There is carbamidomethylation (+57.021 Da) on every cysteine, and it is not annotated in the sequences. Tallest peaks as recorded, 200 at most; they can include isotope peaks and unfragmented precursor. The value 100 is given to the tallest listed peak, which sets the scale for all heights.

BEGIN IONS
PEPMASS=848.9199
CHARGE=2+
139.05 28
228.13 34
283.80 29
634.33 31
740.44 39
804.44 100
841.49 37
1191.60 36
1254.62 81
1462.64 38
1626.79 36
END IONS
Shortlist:
1. INNTGEYTGIGAM(ox)IAR (probable)
Mods: oxidation on M13
Calculated mass: 1695.8250 Da
Mass error: +0.1 ppm
Matched intensity: 66%
Bond coverage: 4 of 15
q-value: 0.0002
Neutral mass: 1695.825 Da
Fragment annotation: {"804.44": "y(8)", "1254.62": "y(12)", "740.44": "y(8)-64", "841.49": "y(9)-64", "228.13": "b(2)", "634.33": "y(6)"}

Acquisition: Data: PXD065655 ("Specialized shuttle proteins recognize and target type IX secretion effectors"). The sample originates from Flavobacterium johnsoniae. Experimental condition: strain: CJ1827 (streptomycin-resistant derivative of ATCC 17061); material: cell lysate; medium: Casitone Yeast Extract (CYE); extract: anti-GFP co-immunoprecipitation after DSSO cross-linking. The digest was prepared with trypsin. Instrument for these spectra: Q Exactive Plus. Multiply charged fragments may be listed at their singly charged m/z, since the data were charge-deconvoluted.